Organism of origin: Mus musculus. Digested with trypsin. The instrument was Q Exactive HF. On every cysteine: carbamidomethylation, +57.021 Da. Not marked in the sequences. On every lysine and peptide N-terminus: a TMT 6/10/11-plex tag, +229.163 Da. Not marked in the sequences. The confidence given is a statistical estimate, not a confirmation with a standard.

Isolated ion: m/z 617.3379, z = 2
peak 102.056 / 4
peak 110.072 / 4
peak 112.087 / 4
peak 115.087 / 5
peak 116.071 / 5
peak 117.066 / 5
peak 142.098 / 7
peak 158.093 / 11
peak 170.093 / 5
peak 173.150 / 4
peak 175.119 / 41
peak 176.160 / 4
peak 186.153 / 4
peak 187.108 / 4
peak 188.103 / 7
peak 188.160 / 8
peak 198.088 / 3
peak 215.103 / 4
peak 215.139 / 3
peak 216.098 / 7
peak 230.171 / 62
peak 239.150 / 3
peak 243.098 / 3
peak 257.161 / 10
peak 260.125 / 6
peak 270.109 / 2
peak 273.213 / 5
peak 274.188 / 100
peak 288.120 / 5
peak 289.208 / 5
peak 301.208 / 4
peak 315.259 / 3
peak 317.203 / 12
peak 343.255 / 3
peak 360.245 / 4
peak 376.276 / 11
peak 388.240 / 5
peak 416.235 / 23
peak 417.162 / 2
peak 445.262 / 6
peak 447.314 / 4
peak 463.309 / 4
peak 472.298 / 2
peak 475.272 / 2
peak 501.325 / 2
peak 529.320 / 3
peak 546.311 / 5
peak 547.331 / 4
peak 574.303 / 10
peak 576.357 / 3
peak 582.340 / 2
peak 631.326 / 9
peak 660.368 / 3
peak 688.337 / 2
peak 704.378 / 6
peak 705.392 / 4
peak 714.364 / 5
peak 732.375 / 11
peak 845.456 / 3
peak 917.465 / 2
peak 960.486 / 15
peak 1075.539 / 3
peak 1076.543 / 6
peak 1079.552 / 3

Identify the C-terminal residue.
It is arginine (R).

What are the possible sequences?
1. SAGEGTLDVR - almost certain

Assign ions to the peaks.
274.188 [y2], 230.171 [cleaved tag], 175.119 [y1], 960.486 [b8], 317.203 [b1], 158.093 [y1-17], 732.375 [b6], 257.161 [y2-17], 574.303 [b4], 631.326 [b5], 445.262 [b3], 704.378 [a6], 288.120 [internal EGT], 388.240 [b2], 289.208 [a1], 714.364 [b6-18], 546.311 [a4], 360.245 [a2], 187.108 [internal DV-28], 102.056 [E immonium], 112.087 [R-17 immonium], 215.103 [internal DV], 215.139 [internal TL], 660.368 [y6], 845.456 [b7], 270.109 [internal EGT-18], 917.465 [y9]

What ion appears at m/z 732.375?
Identity of m/z 732.375: b6 - the first 6 residues (SAGEGT), charge 1+.

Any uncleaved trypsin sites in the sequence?
It has none.

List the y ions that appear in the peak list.
y1, y2, y6 and y9.

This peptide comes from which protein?
Isoform 2 of Leucine-rich repeat flightless-interacting protein 1 (Lrrfip1, Q3UZ39-2), residues 468 to 477 (shared; other genes: 3).